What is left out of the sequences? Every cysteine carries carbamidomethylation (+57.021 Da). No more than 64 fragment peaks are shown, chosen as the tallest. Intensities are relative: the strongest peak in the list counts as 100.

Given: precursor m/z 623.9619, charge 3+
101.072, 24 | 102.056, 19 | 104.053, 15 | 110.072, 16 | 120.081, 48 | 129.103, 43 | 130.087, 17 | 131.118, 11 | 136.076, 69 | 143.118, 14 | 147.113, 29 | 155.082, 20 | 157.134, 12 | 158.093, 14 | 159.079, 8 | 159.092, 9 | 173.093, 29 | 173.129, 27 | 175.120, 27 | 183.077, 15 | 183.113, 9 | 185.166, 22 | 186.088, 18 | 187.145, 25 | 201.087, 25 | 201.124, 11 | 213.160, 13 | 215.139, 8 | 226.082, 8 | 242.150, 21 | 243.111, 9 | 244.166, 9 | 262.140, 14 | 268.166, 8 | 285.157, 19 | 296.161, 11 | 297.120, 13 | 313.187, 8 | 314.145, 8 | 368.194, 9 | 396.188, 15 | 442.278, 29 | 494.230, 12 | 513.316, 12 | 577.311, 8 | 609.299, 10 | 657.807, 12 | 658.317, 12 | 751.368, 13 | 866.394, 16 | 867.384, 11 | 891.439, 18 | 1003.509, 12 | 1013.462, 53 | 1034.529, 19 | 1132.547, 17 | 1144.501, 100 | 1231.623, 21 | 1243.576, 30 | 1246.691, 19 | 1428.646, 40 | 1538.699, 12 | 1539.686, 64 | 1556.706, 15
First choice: EALQNAVMFDKETMDK, 99%
Precursor error: -0.5 ppm; Matched intensity: 59%; Bond coverage: 12 of 15; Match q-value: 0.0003; Species: Trypanosoma brucei; Precursor neutral mass: 1868.864 Da; Residues the ladder does not order: E1-A2, K11-E12, T13-M14
Labelled peaks: Imm-Q at 101.072, a1 at 102.056, Imm-M at 104.053, Imm-F at 120.081, y1-H2O at 129.103, y1-NH3 at 130.087, y1 at 147.113, int. NA-CO at 158.093, a2 at 173.093, b2-H2O at 183.077, int. NA at 186.088, b2 at 201.087, int. LQ at 242.150, int. QN at 243.111, y2 at 262.140, int. NAV at 285.157, b3-H2O at 296.161, int. ALQ at 313.187, int. QNA at 314.145, y4 at 494.230, b6-H2O at 609.299, y11^2 at 657.807, y6 at 751.368, y7 at 866.394, y8 at 1013.462, y9 at 1144.501, y10 at 1243.576, y12 at 1428.646, y13-H2O at 1538.699, y13-NH3 at 1539.686, y13 at 1556.706

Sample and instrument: The sample was obtained from Trypanosoma brucei. Experimental condition: material: cells; time: bloodstream form. Digestion of the proteins employed trypsin. Instrument = Q Exactive. Fragment m/z values are singly charged equivalents where a charge could be assigned, and as recorded otherwise.